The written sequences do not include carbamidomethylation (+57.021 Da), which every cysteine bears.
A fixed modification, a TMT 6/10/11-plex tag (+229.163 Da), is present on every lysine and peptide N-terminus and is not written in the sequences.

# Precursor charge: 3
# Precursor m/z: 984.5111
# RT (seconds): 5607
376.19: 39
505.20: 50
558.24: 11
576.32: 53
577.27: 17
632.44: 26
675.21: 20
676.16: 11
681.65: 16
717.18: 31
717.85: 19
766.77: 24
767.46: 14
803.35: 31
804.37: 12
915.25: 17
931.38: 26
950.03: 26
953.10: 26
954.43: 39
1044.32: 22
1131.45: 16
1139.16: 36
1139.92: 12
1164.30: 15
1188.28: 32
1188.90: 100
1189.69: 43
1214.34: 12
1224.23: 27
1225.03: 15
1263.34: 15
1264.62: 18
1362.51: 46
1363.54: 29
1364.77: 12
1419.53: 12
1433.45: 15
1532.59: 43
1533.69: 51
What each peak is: 376.19 = y1; 505.20 = y2; 558.24 = y3-H2O; 576.32 = y3; 577.27 = y3 isotope; 675.21 = y4; 676.16 = y4 isotope; 681.65 = b11++; 717.18 = b12++; 766.77 = b13++; 803.35 = y5; 804.37 = y5 isotope; 931.38 = y6; 950.03 = y15-H2O++; 954.43 = b16++; 1131.45 = y8; 1139.16 = b19++; 1164.30 = b9; 1188.90 = b20++; 1224.23 = b21++; 1263.34 = b10; 1362.51 = b11; 1363.54 = b11 isotope; 1419.53 = y10; 1433.45 = b12; 1532.59 = b13; 1533.69 = b13 isotope
Peptide call: GNMVTESSEVVAVCQSLQQVAEK
Confidence in the match: 99%
Mods: only the fixed ones | Elemental formula: C118[13C]8H213N31[15N]2O43S2 | Monoisotopic mass: 2950.5146 Da | Intensity explained: 75% | Backbone bonds with an ion: 13 of 22 | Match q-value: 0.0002 | Taxon: Mus musculus | Measured neutral mass: 2950.511 Da

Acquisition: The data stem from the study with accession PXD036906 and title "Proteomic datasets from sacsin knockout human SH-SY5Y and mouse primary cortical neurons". The sample was prepared from Mus musculus. Proteolysis: trypsin. The technique used to fragment the peptides was CID. Fragments were measured at unit resolution, so match them within 0.5 m/z.